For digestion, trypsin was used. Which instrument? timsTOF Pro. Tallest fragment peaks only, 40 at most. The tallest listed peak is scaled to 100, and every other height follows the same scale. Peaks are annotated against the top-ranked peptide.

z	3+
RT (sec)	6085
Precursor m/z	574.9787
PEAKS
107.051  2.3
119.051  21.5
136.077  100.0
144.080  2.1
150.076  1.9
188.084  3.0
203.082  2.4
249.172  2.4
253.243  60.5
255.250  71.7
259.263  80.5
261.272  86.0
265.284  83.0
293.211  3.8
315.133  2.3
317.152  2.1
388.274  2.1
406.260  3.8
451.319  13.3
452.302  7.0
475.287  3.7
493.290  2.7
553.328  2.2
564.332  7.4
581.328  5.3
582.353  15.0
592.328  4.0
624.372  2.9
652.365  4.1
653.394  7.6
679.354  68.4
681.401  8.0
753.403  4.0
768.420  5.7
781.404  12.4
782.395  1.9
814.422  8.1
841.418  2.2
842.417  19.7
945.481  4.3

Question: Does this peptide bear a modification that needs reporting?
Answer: Yes. What should be reported: a TMTpro tag on the N-terminus and a TMTpro tag on K10.

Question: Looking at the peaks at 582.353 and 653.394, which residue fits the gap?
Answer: Measured gap 71.041 versus residue mass 71.037: a match to alanine (A).

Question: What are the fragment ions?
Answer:
| m/z | ion |
|---|---|
| 451.319 | y(1) |
| 582.353 | y(2) |
| 653.394 | y(3) |
| 768.420 | y(4) |
| 406.260 | b(1) |
| 493.290 | b(2) |
| 564.332 | b(3) |
| 679.354 | b(4) |
| 842.417 | b(5) |
| 814.422 | a(5) |
| 136.077 | imm. Y |

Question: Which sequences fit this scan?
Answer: (+304.21)-TSADYIDAMK(+304.21) (prob. 99%)